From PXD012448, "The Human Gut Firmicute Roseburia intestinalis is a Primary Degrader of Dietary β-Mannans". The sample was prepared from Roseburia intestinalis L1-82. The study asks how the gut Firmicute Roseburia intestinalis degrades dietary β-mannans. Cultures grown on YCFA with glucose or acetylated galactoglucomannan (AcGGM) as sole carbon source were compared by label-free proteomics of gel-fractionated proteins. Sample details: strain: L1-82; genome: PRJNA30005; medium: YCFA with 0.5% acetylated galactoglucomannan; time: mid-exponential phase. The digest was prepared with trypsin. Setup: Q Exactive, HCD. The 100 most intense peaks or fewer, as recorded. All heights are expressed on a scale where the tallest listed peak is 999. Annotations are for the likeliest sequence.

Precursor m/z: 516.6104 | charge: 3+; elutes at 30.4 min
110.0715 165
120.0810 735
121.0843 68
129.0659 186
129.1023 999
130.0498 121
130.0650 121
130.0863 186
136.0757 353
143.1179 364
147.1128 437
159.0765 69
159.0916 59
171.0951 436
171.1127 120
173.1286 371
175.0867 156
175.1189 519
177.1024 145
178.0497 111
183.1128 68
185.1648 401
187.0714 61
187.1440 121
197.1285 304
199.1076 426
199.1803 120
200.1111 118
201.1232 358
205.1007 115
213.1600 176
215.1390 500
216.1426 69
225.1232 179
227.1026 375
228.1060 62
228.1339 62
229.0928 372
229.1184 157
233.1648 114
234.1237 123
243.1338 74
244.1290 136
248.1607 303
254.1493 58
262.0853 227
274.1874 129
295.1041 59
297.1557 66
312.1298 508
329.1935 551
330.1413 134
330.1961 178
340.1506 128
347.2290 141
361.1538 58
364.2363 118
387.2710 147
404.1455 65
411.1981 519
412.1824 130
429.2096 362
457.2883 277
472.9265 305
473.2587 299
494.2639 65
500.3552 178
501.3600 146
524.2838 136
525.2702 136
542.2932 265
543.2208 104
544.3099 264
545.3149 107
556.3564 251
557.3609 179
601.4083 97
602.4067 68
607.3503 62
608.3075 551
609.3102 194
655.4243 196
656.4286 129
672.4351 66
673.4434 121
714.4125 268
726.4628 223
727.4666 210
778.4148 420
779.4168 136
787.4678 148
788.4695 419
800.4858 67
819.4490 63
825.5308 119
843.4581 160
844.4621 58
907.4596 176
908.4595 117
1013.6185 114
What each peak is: 129.1023 (y1-H2O), 130.0863 (y1-NH3), 147.1128 (y1), 229.0928 (b2), 248.1607 (y2), 312.1298 (b3-H2O), 330.1413 (b3), 347.2290 (y3), 361.1538 (int. NM(ox)V), 411.1981 (b4-H2O), 412.1824 (b4-NH3), 429.2096 (b4), 494.2639 (y4), 524.2838 (b5-H2O), 525.2702 (b5-NH3), 542.2932 (b5), 544.3099 (y5-CH4SO), 545.3149 (y5-CH4SO 13C), 608.3075 (y5), 609.3102 (y5 13C), 714.4125 (y7-CH4SO), 778.4148 (y7), 779.4168 (y7 13C), 843.4581 (y8-CH4SO), 844.4621 (y8-CH4SO 13C), 907.4596 (y8), 908.4595 (y8 13C)
Sequence: NNTVLVEGINM(ox)VTK (confidence 0.99)
Modifications: oxidation on M11 | Formula: C65H114N18O23S | Error: +4.4 ppm | Share of listed intensity explained: 34% | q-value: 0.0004 | Observed mass: 1546.809 Da